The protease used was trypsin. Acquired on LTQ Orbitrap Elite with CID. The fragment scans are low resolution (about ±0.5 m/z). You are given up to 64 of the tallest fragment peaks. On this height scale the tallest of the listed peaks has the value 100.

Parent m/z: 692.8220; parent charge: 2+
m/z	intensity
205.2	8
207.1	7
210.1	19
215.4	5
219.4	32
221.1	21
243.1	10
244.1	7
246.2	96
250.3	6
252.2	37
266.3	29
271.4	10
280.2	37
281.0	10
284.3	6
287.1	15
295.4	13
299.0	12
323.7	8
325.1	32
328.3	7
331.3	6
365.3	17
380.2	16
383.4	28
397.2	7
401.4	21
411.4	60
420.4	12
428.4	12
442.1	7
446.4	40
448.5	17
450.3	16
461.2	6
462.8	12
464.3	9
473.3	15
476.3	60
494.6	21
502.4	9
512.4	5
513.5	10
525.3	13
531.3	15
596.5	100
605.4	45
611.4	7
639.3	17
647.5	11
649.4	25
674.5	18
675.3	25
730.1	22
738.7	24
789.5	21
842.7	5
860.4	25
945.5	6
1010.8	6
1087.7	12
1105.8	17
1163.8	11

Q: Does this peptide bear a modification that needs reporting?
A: Yes, this peptide has cyclisation to pyroglutamate on the N-terminus.

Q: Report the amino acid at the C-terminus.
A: R (arginine).

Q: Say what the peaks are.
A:
246.2 → y2 +AR
446.4 → y4 +AE
789.5 → y7 +VED
860.4 → y8 +A
397.2 → b4
525.3 → b5 +Q
596.5 → b6 +A
1010.8 → b10
428.4 → y4-H2O
380.2 → b4-NH3

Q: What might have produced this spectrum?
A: [Gln->pyro-Glu]-QAVDQAVEDAEAR (almost certain, 98%)